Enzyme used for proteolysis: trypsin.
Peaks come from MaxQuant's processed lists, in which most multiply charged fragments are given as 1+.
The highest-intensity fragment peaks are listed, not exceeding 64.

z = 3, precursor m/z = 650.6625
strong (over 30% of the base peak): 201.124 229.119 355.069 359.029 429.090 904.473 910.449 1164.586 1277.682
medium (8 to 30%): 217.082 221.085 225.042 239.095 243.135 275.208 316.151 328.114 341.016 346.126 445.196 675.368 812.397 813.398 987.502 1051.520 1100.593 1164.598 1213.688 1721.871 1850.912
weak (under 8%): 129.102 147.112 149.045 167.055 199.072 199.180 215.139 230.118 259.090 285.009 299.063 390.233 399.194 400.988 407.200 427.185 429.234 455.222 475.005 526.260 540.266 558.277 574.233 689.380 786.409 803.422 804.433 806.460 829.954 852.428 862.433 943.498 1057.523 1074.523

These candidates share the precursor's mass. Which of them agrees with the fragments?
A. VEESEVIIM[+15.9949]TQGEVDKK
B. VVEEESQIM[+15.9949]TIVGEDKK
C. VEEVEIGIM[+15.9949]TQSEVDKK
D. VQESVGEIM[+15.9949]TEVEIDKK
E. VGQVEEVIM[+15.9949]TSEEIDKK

Choice A, VEESEVIIM[+15.9949]TQGEVDKK. In terms of matched b and y ions, the counts are 15 for A, 6 for B, 6 for C, 4 for D and 4 for E.

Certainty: 99%
Peak labels: {"y1-H2O": 129.102, "y1": 147.112, "a2": 201.124, "b2": 229.119, "y2": 275.208, "internal-SEV": 316.151, "internal-EES-H2O": 328.114, "internal-EES": 346.126, "y3": 390.233, "b4-H2O": 427.185, "internal-SEVI": 429.234, "b4": 445.196, "y9^2": 526.260, "b5": 574.233, "y6": 675.368, "y7-NH3": 786.409, "y7": 803.422, "y15-H2O^2": 852.428, "y8": 904.473, "y9": 1051.520, "y10-CH4SO": 1100.593, "y10": 1164.598, "y11-CH4SO": 1213.688, "y11": 1277.682, "y15": 1721.871, "y16": 1850.912}